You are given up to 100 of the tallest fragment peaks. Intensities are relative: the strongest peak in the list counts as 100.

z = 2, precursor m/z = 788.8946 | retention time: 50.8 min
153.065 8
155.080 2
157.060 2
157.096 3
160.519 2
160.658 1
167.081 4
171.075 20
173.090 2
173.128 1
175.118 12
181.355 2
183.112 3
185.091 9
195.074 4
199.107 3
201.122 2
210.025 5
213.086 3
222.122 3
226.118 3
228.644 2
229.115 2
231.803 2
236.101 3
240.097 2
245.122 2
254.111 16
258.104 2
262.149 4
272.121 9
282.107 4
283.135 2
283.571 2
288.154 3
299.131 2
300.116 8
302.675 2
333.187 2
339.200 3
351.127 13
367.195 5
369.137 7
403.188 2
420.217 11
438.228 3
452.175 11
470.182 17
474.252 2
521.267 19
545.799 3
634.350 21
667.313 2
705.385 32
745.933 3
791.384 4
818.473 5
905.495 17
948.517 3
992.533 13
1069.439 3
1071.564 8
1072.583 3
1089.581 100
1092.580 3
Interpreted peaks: y11 = 1089.581 | y7 = 705.385 | y6 = 634.350 | y5 = 521.267 | y9 = 905.495 | b5-H2O = 470.182 | y10 = 992.533 | y1 = 175.118 | y4 = 420.217 | a2 = 185.091 | a3 = 272.121 | y11-H2O = 1071.564 | b3 = 300.116 | b4-H2O = 369.137 | y8 = 818.473 | b3-H2O = 282.107 | b2-H2O = 195.074 | y2 = 262.149 | int(TP) = 199.107 | b2 = 213.086 | int(SSL) = 288.154 | int(SL-H2O) = 183.112 | int(SL) = 201.122 | y4-NH3 = 403.188 | y3 = 333.187 | y2-NH3 = 245.122 | int(SL-CO) = 173.128
Suggested sequence: [Gln->pyro-Glu]-QTSSTPSSLALTSASR - 0.99
Monoisotopic mass: 1575.7740 Da
Backbone bonds with an ion: 13 of 15
Taxon: Homo sapiens
Precursor neutral mass: 1575.775 Da
Order not shown by the fragments: Q1-T2, S4-T5

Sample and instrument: Sample species: Homo sapiens. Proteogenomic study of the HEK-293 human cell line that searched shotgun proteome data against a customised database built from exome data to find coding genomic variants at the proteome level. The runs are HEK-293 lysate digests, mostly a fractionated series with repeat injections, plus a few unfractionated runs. Protein digestion was performed with trypsin. Fragmentation: HCD.